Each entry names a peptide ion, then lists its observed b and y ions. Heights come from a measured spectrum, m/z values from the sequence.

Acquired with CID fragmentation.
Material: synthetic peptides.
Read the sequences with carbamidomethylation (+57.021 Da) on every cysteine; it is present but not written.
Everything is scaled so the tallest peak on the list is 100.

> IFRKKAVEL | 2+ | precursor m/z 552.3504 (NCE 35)
261.145 5 y2
261.160 5 b2
273.182 1 b4++
337.229 1 b5++
344.224 1 y6++
360.213 2 y3
372.748 2 b6++
417.261 4 b3
422.274 29 y7++
422.282 29 b7++
431.250 4 y4
486.803 100 b8++
495.808 53 y8++
545.356 6 b4
559.345 2 y5
673.451 14 b5
687.440 3 y6
744.488 7 b6
843.541 25 y7
843.556 25 b7
972.599 1 b8
990.609 1 y8

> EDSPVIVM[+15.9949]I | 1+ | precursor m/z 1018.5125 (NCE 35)
332.109 1 b3
378.206 22 y3
429.162 1 b4
491.290 32 y4
528.230 6 b5
590.358 1 y5
641.314 43 b6
687.411 67 y6
740.383 100 b7
774.443 26 y7
887.418 69 b8
889.470 1 y8

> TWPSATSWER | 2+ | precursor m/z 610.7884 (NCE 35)
175.119 1 y1
288.134 32 b2
304.162 1 y2
375.182 1 y6++
385.187 1 b3
418.698 1 y7++
467.225 59 y8++
472.219 1 b4
490.241 1 y3
543.256 1 b5
560.265 1 y9++
577.273 2 y4
644.304 1 b6
678.321 3 y5
731.336 1 b7
749.358 2 y6
836.390 2 y7
917.415 1 b8
933.442 100 y8
1046.458 1 b9

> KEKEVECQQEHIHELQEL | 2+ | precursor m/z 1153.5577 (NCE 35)
386.240 2 b3
389.203 1 y3
502.287 1 y4
515.282 1 b4
574.291 1 y9++
580.274 1 b9++
614.351 5 b5
631.330 2 y5
638.320 1 y10++
702.349 1 y11++
713.325 1 b11++
743.393 13 b6
768.389 30 y6
782.365 1 y12++
838.396 11 b13++
881.473 10 y7
896.420 4 y14++
902.918 44 b14++
903.424 44 b7
959.460 55 b15++
960.941 4 y15++
1018.532 20 y8
1023.489 77 b16++
1024.989 25 y16++
1031.483 11 b8
1088.010 100 b17++
1089.510 25 y17++
1147.574 1 y9
1159.541 3 b9
1275.633 4 y10
1288.584 22 b10
1403.691 3 y11
1425.643 17 b11
1538.727 45 b12
1563.722 17 y12
1675.786 17 b13
1692.765 13 y13
1791.833 6 y14
1804.828 6 b14
1917.912 5 b15
1920.876 4 y15